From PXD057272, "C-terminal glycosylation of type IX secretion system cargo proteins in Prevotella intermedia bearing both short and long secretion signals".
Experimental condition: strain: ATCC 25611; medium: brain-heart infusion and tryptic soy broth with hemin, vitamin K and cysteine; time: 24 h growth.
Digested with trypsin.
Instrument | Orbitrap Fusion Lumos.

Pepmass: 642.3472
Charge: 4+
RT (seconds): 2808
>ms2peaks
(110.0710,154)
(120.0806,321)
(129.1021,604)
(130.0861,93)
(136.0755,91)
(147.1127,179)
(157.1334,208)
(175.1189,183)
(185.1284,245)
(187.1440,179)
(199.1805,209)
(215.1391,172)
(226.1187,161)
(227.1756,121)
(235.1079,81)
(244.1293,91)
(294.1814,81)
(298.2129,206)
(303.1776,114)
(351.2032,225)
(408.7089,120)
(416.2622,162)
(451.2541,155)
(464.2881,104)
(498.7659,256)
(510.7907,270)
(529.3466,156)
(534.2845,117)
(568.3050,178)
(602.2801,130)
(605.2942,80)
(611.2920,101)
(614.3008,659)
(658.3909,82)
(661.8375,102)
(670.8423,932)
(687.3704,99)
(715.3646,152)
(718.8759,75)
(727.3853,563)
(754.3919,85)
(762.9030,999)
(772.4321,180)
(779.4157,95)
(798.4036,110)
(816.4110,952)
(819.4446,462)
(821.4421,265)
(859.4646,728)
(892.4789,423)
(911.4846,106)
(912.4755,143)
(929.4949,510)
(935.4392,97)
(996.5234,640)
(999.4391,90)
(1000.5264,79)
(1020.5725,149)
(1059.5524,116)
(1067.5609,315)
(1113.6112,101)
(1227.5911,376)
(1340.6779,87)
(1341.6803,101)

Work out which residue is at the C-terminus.
It is arginine (R).

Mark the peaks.
175.1189 [y1], 303.1776 [y2], 416.2622 [y3], 529.3466 [y4], 658.3909 [y5], 772.4321 [y6], 859.4646 [y7], 996.5234 [y8], 498.7659 [y8^2], 1067.5609 [y9], 534.2845 [y9^2], 1227.5911 [y10], 614.3008 [y10^2], 1340.6779 [y11], 670.8423 [y11^2], 727.3853 [y12^2], 762.9030 [y13^2], 819.4446 [y14^2], 215.1391 [b2], 687.3704 [b6], 816.4110 [b7], 408.7089 [b7^2], 929.4949 [b8], 1113.6112 [b10], 605.2942 [y10-H2O^2], 661.8375 [y11-H2O^2], 718.8759 [y12-NH3^2], 754.3919 [y13-NH3^2], 798.4036 [b7-H2O], 911.4846 [b8-H2O], 912.4755 [b8-NH3], 187.1440 [a2], 157.1334 [internal LA-CO], 185.1284 [internal LA], 199.1805 [internal LL-CO], 227.1756 [internal LL], 298.2129 [internal LLA], 110.0710 [H immonium], 1341.6803 [y11+i]

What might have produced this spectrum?
LTTKENELLALLC[+57.0215]AHSNEILQR
Conf.: 99%

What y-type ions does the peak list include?
y1, y2, y3, y4, y5, y6, y7, y8, y9, y10, y11, y12, y13 and y14.

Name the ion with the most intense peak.
m/z 762.9030 is labelled y13^2, which refers to the last 13 residues (ALLCAHSNEILQR), charge 2+.

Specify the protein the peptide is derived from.
DNA-binding response regulator (CLI71_02130, A0A0H5B153), residues 160 to 181; the same sequence is also encoded elsewhere (other genes: 1).

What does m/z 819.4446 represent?
The signal at m/z 819.4446 corresponds to y14^2, namely the last 14 residues (LALLCAHSNEILQR), charge 2+.